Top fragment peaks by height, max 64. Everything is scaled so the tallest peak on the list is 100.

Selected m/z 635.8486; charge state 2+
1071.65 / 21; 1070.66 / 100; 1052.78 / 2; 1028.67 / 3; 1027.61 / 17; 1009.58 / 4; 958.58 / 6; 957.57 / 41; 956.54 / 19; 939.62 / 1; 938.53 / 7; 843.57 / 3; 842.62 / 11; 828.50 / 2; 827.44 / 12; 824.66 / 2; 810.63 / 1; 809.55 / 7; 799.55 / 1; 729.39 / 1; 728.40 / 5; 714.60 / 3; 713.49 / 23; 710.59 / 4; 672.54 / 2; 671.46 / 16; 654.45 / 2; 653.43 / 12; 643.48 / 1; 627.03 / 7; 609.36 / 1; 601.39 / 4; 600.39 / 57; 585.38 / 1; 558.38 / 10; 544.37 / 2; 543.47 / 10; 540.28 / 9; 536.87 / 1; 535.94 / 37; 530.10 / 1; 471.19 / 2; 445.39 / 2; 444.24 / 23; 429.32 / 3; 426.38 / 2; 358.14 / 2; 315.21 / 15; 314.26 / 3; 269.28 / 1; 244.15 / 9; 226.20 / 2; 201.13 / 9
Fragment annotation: 244.15 = y2, 315.21 = y3, 444.24 = y4, 543.47 = y5, 600.39 = y6, 713.49 = y7, 842.62 = y8, 957.57 = y9, 1070.66 = y10, 535.94 = y10++, 201.13 = b2, 314.26 = b3, 429.32 = b4, 558.38 = b5, 671.46 = b6, 728.40 = b7, 827.44 = b8, 956.54 = b9, 1027.61 = b10, 540.28 = b5-H2O, 653.43 = b6-H2O, 809.55 = b8-H2O, 938.53 = b9-H2O, 1009.58 = b10-H2O, 627.03 = prec-H2O++, 445.39 = y4 isotope, 544.37 = y5 isotope, 601.39 = y6 isotope, 654.45 = b6-H2O isotope, 672.54 = b6 isotope, 714.60 = y7 isotope, 729.39 = b7 isotope, 810.63 = b8-H2O isotope, 828.50 = b8 isotope, 843.57 = y8 isotope, 958.58 = y9 isotope, 1028.67 = b10 isotope, 1071.65 = y10 isotope
Peptide candidates:
- TVLDELGVEAPK, 99%
Modified residues: none | Chemical formula: C56H95N13O20 | Calculated mass: 1269.6816 Da | Mass error: +0.8 ppm | Intensity explained: 95% | Bond coverage: 9 of 11 | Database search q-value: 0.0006 | Organism: Butyrivibrio fibrisolvens | Measured neutral mass: 1269.683 Da | Order taken from the database: T1-V2, P11-K12

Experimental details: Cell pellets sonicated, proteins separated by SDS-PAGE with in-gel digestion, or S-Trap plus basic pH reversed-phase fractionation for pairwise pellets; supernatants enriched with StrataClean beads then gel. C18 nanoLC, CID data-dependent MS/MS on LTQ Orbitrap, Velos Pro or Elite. Recorded for this sample: medium: YCFA medium. The sample was digested using trypsin. Fragmentation type: CID. Fragment masses are of low resolution, good to about 0.5 m/z.